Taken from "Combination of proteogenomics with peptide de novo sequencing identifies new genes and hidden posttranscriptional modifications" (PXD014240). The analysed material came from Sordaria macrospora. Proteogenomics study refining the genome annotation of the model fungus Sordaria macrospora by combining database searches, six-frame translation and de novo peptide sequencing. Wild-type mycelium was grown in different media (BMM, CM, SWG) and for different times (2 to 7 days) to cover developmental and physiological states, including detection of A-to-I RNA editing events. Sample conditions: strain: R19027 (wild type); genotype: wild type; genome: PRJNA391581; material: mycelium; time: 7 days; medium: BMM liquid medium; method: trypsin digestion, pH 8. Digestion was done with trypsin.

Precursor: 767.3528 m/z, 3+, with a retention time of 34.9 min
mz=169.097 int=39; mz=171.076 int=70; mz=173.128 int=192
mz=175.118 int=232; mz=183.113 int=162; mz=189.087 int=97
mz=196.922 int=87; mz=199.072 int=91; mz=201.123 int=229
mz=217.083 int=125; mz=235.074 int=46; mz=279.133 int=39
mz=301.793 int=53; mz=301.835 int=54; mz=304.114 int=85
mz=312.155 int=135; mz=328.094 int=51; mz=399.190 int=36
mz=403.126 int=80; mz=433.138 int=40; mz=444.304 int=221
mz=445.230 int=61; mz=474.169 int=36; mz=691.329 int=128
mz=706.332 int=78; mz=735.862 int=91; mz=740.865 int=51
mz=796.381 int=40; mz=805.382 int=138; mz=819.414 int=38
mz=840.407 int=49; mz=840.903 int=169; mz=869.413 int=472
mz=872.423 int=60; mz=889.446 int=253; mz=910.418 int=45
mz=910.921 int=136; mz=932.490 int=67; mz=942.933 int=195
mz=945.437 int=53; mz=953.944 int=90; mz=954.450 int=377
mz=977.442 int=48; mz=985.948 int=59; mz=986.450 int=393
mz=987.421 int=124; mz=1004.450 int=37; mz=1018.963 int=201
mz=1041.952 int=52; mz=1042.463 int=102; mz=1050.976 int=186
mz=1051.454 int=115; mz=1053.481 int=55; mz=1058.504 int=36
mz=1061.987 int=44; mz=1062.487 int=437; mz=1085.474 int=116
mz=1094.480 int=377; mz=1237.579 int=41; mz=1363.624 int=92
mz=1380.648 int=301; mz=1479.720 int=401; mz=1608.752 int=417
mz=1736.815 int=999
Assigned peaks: 1736.815 is y15, 1608.752 is y13, 1479.720 is y12, 1380.648 is y11, 889.446 is y7, 175.118 is y1, 201.123 is b2, 444.304 is y3, 173.128 is a2, 183.113 is b2-H2O, 312.155 is b3-H2O, 217.083 is internal SE, 1085.474 is y19-NH3++, 1042.463 is y18-NH3++ M+1, 189.087 is internal SE-CO, 1363.624 is y11-NH3, 199.072 is internal SE-H2O, 953.944 is y17-CH4SO++, 304.114 is internal SES, 445.230 is y7++, 872.423 is y7-NH3, 985.948 is y17++, 1041.952 is y18-NH3++, 840.407 is y14++, 977.442 is y17-NH3++, 235.074 is internal SM(+15.99), 796.381 is y13-NH3++, 399.190 is b4-H2O
Interpretation: ISESM(+15.99)GAEVYNVDENSDLRR (near certain)
Modifications: oxidation on M5 | Theoretical neutral mass: 2299.0387 Da | Share of listed intensity explained: 51% | Bonds covered: 10 of 19 | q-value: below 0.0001 | From protein: V-type proton ATPase subunit a (SMACR_08441, A0A8S8ZFZ8) | Position in protein: 182-201 | Observed mass: 2299.037 Da